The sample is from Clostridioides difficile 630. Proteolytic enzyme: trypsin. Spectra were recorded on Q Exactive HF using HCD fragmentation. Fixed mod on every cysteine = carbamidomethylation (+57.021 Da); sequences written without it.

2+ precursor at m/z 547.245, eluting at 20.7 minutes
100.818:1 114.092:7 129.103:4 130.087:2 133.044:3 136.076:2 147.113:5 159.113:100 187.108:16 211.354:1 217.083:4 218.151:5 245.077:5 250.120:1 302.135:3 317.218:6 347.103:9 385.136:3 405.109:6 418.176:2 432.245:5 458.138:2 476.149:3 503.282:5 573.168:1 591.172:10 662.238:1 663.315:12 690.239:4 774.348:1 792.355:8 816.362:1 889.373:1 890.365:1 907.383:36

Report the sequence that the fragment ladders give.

A neutral mass of 1092.475 Da follows from the precursor at m/z 547.245 with charge 2+.

Stepping through the y ions from the C-terminus, beginning from water plus a proton (19.018):
y1 147.113: +128.095 = K
y2 218.151: +71.038 = A
y3 317.218: +99.067 = V
y4 432.245: +115.027 = D
y5 503.282: +71.037 = A
y6 663.315: +160.033 = C(+57.02)
y7 792.355: +129.040 = E
y8 907.383: +115.028 = D
Taking the last y ion from MH+ leaves 186.10 = maybe S + V; order not shown

b ions read from the N-terminal end; the starting point is a proton (1.007):
b2 187.108: +186.101 = maybe S + V; order not shown
b3 302.135: +115.027 = D

Putting the steps together: [186.101 Da]DECADVAK. This is not a full sequence.

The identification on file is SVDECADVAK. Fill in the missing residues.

186.101 = SV (calculated 186.100)
Its calculated mass is 1092.476 Da, and the precursor gives 1092.475.

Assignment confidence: very strong
Labelled peaks:
mz,ion
129.103,y1-H2O
130.087,y1-NH3
133.044,C(cam) immonium
147.113,y1
159.113,a2
187.108,b2
217.083,int. DE-CO
218.151,y2
245.077,int. DE
302.135,b3
317.218,y3
347.103,int. CAD
405.109,int. DEC
432.245,y4
503.282,y5
663.315,y6
774.348,y7-H2O
792.355,y7
889.373,y8-H2O
907.383,y8